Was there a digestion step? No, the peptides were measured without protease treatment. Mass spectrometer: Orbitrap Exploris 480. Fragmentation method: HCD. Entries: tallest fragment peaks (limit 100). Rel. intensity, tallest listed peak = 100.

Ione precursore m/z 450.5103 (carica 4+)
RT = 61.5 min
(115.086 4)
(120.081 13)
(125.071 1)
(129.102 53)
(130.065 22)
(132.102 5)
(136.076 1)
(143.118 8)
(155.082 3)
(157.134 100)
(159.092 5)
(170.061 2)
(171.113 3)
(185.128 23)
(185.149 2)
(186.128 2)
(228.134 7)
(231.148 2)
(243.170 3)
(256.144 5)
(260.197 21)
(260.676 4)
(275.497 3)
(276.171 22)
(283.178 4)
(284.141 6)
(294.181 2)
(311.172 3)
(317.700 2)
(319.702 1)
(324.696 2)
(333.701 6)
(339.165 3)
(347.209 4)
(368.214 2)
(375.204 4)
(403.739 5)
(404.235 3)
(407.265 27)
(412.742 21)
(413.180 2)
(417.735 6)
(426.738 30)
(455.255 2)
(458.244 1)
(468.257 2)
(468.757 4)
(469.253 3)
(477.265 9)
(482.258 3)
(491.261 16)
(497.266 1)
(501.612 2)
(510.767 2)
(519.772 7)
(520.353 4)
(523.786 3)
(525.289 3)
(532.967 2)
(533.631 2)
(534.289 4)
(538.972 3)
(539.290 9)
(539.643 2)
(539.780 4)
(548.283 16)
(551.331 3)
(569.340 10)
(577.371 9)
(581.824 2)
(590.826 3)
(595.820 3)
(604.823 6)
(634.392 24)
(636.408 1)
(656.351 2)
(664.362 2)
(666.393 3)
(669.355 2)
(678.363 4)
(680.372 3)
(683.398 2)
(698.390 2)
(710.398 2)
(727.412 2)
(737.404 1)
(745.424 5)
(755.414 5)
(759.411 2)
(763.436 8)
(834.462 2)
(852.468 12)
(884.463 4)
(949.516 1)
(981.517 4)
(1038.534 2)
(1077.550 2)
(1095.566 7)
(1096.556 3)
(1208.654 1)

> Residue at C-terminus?
Leucine or isoleucine, L/I.

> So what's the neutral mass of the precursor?
It comes to 1798.012 Da, via (m/z − 1.00728) × 4.

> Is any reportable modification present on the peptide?
No, none to report.

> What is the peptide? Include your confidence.
AIPGKKGTPWEGGLFKL [0.99]

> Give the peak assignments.
120.081 imm(F)
132.102 y1
157.134 a2
159.092 imm(W)
185.128 b2
228.134 internal-GGL
243.170 y2-NH3
260.197 y2
260.676 y4++
283.178 internal-PGK
317.700 y6++
375.204 internal-GGLF
407.265 y3
413.180 internal-PWE
520.353 y4
523.786 y9++
538.972 y15+++
569.340 internal-PGKKGT
577.371 y5
634.392 y6
745.424 y7-H2O
763.436 y7
834.462 b16++
949.516 y8

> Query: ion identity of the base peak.
Ion: a2. m/z: 157.134. Corresponds to the first 2 residues (AI), charge 1+, minus CO.

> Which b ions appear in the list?
b2 and b16.